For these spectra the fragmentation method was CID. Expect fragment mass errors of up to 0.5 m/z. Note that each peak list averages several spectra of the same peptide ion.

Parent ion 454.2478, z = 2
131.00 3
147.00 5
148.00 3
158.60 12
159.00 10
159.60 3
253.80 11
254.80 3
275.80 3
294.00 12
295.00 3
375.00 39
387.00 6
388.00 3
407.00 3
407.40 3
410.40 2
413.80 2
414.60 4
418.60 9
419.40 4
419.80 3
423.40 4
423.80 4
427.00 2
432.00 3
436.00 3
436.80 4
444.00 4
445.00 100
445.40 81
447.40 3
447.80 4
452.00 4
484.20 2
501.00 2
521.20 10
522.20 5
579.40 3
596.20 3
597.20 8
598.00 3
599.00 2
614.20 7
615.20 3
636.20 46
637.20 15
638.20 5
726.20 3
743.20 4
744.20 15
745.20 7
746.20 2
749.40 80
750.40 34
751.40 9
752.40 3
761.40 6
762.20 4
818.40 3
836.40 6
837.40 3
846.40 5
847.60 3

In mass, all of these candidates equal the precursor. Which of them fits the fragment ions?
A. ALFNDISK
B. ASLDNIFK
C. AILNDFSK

Answer: B
The counts of b and y ions that match are 4 for A, 14 for B and 4 for C.

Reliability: 99%
Peaks accounted for:
m/z 147.00: y1
m/z 294.00: y2
m/z 521.20: y4
m/z 636.20: y5
m/z 749.40: y6
m/z 375.00: y6++
m/z 836.40: y7
m/z 418.60: y7++
m/z 159.00: b2
m/z 387.00: b4
m/z 501.00: b5
m/z 614.20: b6
m/z 761.40: b7
m/z 818.40: y7-H2O
m/z 253.80: b3-H2O
m/z 484.20: b5-NH3
m/z 596.20: b6-H2O
m/z 597.20: b6-NH3
m/z 743.20: b7-H2O
m/z 744.20: b7-NH3
m/z 131.00: a2
m/z 445.00: precursor-H2O++
m/z 615.20: b6 isotope
m/z 637.20: y5 isotope
m/z 745.20: b7-NH3 isotope
m/z 750.40: y6 isotope
m/z 837.40: y7 isotope